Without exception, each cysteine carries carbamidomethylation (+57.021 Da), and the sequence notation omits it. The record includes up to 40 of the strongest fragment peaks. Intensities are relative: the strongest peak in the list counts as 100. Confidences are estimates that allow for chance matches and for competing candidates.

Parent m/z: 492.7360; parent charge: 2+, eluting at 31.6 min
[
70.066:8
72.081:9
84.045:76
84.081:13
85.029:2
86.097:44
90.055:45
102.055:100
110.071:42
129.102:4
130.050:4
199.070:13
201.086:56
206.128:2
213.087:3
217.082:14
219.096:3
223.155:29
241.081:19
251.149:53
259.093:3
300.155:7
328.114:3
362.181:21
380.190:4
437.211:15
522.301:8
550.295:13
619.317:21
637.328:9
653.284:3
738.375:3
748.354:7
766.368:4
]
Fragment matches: 90.055 [y(1)], 219.096 [y(2)], 251.149 [b(2)], 380.190 [b(3)], 437.211 [b(4)], 550.295 [b(5)], 637.328 [b(6)], 766.368 [b(7)], 201.086 [y(2)-H2O], 362.181 [b(3)-H2O], 619.317 [b(6)-H2O], 748.354 [b(7)-H2O], 223.155 [a(2)], 522.301 [a(5)], 738.375 [a(7)], 199.070 [int(SE-H2O)], 217.082 [int(SE)], 241.081 [int(EE-H2O)], 259.093 [int(EE)], 300.155 [int(LEG)], 84.045 [imm(E-H2O)], 86.097 [imm(L/I)], 102.055 [imm(E)], 110.071 [imm(H)]
Peptide: HLEGLSEEA
Estimated confidence: high, 99%
Next best: nothing close
Mods: none; Monoisotopic mass: 983.4560 Da; Precursor error: +1.5 ppm; From protein: Phosphoglycerate mutase 1 (PGAM1, P18669); Protein positions: 196-204; Protein's organism: Homo sapiens; Neutral mass: 983.457 Da; Termini: one end was not made by the enzyme; Order not fixed by the main ion series: H1-L2

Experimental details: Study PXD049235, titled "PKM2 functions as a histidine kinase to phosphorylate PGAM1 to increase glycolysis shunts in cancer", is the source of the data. In terms of species, the sample is from Homo sapiens. Sample details: strain: A549; material: cells; extract: PGAM1 immunoprecipitate, in-gel digest. The protease used was trypsin. Acquisition details: instrument Q Exactive HF, fragmentation HCD.